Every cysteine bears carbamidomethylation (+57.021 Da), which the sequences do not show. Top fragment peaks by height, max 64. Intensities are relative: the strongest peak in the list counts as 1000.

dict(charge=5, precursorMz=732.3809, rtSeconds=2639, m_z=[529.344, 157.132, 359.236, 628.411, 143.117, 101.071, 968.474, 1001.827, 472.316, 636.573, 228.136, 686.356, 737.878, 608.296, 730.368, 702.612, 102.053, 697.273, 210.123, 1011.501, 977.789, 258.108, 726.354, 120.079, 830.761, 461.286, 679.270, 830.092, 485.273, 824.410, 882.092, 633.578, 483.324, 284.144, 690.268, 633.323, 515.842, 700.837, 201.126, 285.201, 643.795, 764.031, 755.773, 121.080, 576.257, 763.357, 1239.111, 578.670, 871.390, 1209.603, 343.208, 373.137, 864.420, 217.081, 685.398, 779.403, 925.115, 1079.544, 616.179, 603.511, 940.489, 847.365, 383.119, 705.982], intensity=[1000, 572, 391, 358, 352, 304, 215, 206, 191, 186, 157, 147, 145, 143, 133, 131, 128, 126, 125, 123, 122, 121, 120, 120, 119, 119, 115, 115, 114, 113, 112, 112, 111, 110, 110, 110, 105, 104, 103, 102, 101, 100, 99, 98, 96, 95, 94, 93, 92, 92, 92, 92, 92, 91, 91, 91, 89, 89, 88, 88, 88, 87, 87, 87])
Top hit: (carb)-ALEAVKLAIEAGFHHIDSAHVYNNEEQVGLAIR (doubtful, 25%) or ALEAVK(carb)LAIEAGFHHIDSAHVYNNEEQVGLAIR (doubtful, 10%)
Neutral mass: 3656.868 Da
Peak annotations under the best match: 529.34: y5 | 359.24: y3 | 628.41: y6 | 101.07: imm. Q | 1001.83: y27³⁺ | 472.32: y4 | 228.14: b2 | 102.05: imm. E | 210.12: b2-H2O | 120.08: imm. F | 882.09: b24³⁺ | 925.12: b25³⁺

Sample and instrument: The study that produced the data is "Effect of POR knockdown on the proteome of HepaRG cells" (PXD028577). The sample material stems from Homo sapiens. The sample: strain: HepaRG; material: differentiated HepaRG cells. Digest: trypsin. What were the spectra measured on? 6550 iFunnel Q-TOF LC/MS.